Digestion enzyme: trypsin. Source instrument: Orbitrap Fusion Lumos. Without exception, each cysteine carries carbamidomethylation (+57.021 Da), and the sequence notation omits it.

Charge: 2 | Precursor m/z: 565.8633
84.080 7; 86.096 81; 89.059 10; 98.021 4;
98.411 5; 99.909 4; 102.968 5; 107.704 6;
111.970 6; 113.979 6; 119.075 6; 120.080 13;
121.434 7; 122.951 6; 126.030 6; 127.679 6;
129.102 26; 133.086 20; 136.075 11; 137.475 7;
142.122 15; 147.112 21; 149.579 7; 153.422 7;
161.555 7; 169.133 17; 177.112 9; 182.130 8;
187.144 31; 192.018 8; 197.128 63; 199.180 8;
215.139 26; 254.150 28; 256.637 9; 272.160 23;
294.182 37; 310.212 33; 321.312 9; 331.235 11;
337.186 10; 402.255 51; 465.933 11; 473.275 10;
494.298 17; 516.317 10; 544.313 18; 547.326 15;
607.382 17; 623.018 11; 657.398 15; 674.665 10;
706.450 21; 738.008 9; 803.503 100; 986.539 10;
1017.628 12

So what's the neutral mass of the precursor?
First m/z − 1.00728, then × 2: 1129.712 Da.

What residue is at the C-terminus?
Lysine, written K.

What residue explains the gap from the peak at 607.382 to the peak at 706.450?
With a residue mass of 99.068, valine (V) matches the gap of 99.068.

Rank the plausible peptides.
LTLPVIYALK
Estimated confidence: 0.99
Alternatives: none in contention

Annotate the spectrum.
y(1)+ at 147.11, y(3)+ at 331.24, y(4)+ at 494.30, y(5)+ at 607.38, y(6)+ at 706.45, y(7)+ at 803.50, y(7)++ at 402.26, y(9)+ at 1017.63, b(2)+ at 215.14, y(1)-H2O+ at 129.10, b(2)-H2O+ at 197.13, b(3)-H2O+ at 310.21, a(2)+ at 187.14, int. PVIY at 473.28, int. PVIYA at 544.31, int. PVIYAL at 657.40, imm. K-NH3 at 84.08, imm. L/I at 86.10, imm. Y at 136.08

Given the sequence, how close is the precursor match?
Using the theoretical m/z of 565.8628, one obtains an error of +0.9 ppm.

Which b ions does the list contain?
b2.

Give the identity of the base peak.
The peak at m/z 803.503 is y(7)+: the last 7 residues (PVIYALK), charge 1+.

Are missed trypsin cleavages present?
None.